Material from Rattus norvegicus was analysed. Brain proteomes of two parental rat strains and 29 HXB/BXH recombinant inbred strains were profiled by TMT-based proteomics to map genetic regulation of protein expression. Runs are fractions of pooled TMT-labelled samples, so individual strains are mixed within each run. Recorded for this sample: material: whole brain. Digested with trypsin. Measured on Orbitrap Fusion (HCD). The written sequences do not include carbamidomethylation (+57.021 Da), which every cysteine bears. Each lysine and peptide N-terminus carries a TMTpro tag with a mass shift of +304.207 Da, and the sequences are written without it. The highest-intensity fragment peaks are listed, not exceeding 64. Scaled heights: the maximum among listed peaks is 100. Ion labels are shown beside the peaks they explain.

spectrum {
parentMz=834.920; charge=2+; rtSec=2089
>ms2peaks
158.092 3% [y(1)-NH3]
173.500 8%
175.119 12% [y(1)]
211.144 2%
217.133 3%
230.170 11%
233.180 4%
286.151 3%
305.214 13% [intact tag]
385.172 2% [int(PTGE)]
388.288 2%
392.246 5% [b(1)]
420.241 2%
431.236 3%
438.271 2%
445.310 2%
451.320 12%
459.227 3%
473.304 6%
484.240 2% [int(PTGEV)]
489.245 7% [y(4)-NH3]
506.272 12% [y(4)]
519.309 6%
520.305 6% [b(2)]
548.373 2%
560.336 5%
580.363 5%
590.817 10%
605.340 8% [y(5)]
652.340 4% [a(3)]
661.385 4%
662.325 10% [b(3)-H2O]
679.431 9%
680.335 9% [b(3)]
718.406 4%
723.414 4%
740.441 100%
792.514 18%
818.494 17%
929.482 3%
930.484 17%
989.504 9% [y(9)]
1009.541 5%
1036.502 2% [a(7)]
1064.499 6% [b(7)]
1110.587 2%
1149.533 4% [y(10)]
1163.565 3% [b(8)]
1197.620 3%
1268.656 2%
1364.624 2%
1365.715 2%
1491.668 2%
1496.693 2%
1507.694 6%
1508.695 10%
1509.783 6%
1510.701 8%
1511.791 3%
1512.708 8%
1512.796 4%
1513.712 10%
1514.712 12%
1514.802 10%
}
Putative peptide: SQCPTGEVPFSR - 99%
Monoisotopic mass: 1667.8262 Da; Share of listed intensity explained: 25%; Bonds covered: 6 of 11; Observed mass: 1667.825 Da